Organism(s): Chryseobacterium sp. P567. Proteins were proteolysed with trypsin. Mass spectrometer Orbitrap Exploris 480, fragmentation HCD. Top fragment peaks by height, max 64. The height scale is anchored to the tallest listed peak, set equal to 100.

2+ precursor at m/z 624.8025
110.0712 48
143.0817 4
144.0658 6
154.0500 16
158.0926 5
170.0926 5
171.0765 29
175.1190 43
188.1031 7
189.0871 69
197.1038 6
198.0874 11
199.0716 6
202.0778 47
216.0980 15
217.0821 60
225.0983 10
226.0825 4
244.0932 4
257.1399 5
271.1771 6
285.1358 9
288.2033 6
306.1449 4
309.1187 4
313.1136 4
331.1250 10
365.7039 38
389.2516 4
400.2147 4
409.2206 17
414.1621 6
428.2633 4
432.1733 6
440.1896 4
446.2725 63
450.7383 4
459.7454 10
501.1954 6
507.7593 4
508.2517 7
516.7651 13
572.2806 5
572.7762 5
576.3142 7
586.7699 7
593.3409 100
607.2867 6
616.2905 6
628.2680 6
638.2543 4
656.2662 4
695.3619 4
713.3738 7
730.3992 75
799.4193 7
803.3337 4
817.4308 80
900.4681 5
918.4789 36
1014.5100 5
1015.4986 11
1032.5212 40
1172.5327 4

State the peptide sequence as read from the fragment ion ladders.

A neutral mass of 1247.590 Da follows from the precursor at m/z 624.8025 with charge 2+.

The y series is read from the C-terminus and starts from water plus a proton (19.018):
y1 175.1190: +156.1012 = R
y2 288.2033: +113.0843 = L/I
y3 389.2516: +101.0483 = T
y4 446.2725: +57.0209 = G
y5 593.3409: +147.0684 = F
y6 730.3992: +137.0583 = H
y7 817.4308: +87.0316 = S
y8 918.4789: +101.0481 = T
y9 1032.5212: +114.0423 = N
The whole peptide (MH+) lies 216.08 above the last y ion, matching perhaps D + T, or E + S (order unknown)

b series, reading in from the N-terminus, initial value a proton (1.007):
b2 217.0821: +216.0748 = perhaps D + T, or E + S (order unknown)
b3 331.1250: +114.0429 = N
b4 432.1733: +101.0483 = T
b6 656.2662: +224.0929 = perhaps H + S (order unknown)
b7 803.3337: +147.0675 = F

Together the steps give (216.0748 Da)NTSHFGTLR, with each open stretch written as its mass. Read L as L or I.

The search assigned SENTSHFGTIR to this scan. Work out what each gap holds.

The gap of 216.0748 is SE, calculated 216.075.
Its calculated mass is 1247.589 Da, and the precursor gives 1247.590.

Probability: 99%
Interpreted peaks:
  110.0712 H immonium
  158.0926 y1-NH3+
  175.1190 y1+
  188.1031 internal NT-CO
  189.0871 a2+
  197.1038 internal SH-CO
  198.0874 internal NT-H2O
  199.0716 b2-H2O+
  216.0980 internal NT
  217.0821 b2+
  225.0983 internal SH
  226.0825 internal EN-H2O
  244.0932 internal EN
  257.1399 internal HF-CO
  271.1771 y2-NH3+
  285.1358 internal HF
  288.2033 y2+
  306.1449 internal FGT
  313.1136 b3-H2O+
  331.1250 b3+
  365.7039 y6++
  389.2516 y3+
  400.2147 y7-H2O++
  409.2206 y7++
  414.1621 b4-H2O+
  428.2633 y4-H2O+
  432.1733 b4+
  440.1896 internal NTSH
  446.2725 y4+
  450.7383 y8-H2O++
  459.7454 y8++
  501.1954 b5-H2O+
  507.7593 y9-H2O++
  508.2517 y9-NH3++
  516.7651 y9++
  572.2806 y10-H2O++
  572.7762 y10-NH3++
  576.3142 y5-NH3+
  593.3409 y5+
  616.2905 p-NH3++
  628.2680 a6+
  638.2543 b6-H2O+
  656.2662 b6+
  713.3738 y6-NH3+
  730.3992 y6+
  799.4193 y7-H2O+
  803.3337 b7+
  817.4308 y7+
  900.4681 y8-H2O+
  918.4789 y8+
  1014.5100 y9-H2O+
  1015.4986 y9-NH3+
  1032.5212 y9+